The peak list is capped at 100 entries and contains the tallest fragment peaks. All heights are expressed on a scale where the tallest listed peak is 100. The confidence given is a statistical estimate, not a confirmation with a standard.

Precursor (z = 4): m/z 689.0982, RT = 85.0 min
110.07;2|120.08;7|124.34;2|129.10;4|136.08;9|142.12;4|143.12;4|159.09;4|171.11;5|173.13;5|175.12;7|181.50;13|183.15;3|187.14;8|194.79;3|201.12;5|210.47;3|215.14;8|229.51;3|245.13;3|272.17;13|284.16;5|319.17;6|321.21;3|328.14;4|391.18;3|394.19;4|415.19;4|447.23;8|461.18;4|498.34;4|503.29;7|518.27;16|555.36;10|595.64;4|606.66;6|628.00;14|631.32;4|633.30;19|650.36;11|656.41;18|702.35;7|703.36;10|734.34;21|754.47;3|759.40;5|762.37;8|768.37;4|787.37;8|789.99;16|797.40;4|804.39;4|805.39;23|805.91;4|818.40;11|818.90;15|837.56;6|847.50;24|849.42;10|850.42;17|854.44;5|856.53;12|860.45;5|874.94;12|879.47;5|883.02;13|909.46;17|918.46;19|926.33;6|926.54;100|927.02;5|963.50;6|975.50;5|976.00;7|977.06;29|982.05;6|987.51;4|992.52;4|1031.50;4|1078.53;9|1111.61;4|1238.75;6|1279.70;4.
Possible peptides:
- GKDC[+57.0215]PPLWDERPALLSLATDAQGSR | 99%
Modifications: carbamidomethylation on C4; Calculated mass: 2752.3603 Da; Precursor mass error: +1.2 ppm; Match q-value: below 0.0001; Source protein: Nucleolar protein 9 (TGME49_266400, S8EZ45); Taxon: Toxoplasma gondii; Precursor neutral mass: 2752.364 Da
Ions assigned:
805.39,y8
734.34,y7
918.46,y9
633.30,y6
909.46,b16-H2O 2+
518.27,y5
818.90,b14 2+ 13C
874.94,b15 2+
818.40,b14 2+
787.37,y8-H2O
447.23,y4
175.12,y1
319.17,y3
394.19,y8-H2O 2+
461.18,b4
797.40,int. PLWDER
159.09,Imm-W
768.37,b7
328.14,b6 2+
245.13,y2-NH3

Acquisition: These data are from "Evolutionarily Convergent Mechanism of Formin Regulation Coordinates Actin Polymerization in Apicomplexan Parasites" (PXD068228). Organism: Toxoplasma gondii ME49. Sample details: strain: ME49; extract: in-gel tryptic digest. The peptides come from proteins digested with trypsin. Data acquired on Orbitrap Eclipse.